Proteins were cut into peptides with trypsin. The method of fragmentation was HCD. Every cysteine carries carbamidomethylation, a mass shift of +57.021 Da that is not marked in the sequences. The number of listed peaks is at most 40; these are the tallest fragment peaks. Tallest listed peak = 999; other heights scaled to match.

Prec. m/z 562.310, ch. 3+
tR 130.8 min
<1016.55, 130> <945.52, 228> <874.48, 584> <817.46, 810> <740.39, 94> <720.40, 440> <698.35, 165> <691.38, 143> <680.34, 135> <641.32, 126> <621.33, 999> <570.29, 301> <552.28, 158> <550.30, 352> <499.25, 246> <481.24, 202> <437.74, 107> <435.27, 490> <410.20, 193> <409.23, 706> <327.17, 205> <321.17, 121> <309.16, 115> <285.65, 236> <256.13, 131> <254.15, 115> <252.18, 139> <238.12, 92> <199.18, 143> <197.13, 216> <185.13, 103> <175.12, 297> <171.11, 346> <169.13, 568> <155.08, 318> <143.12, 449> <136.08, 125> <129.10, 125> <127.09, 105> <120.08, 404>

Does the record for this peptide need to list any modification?
No reportable modification.

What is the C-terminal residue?
Arginine [R].

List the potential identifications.
VAPGTATAAAGPVADLFR, highly likely

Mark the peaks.
imm. F (120.08), int. PG-CO (127.09), a2 (143.12), int. PG (155.08), int. PV-CO (169.13), b2 (171.11), y1 (175.12), int. PV (197.13), int. PGT-H2O (238.12), int. GPV (254.15), int. PGT (256.13), int. APGT (327.17), y7++ (409.23), y3 (435.27), y8++ (437.74), int. PGTATA (499.25), y4 (550.30), y5 (621.33), y6 (720.40), b9 (740.39), y7 (817.46), y8 (874.48), y9 (945.52), y10 (1016.55)

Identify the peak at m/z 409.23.
m/z 409.23 is identified as y7++, representing the last 7 residues (PVADLFR), charge 2+.

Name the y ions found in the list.
y1, y3, y4, y5, y6, y7, y8, y9 and y10.

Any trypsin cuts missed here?
No site was missed.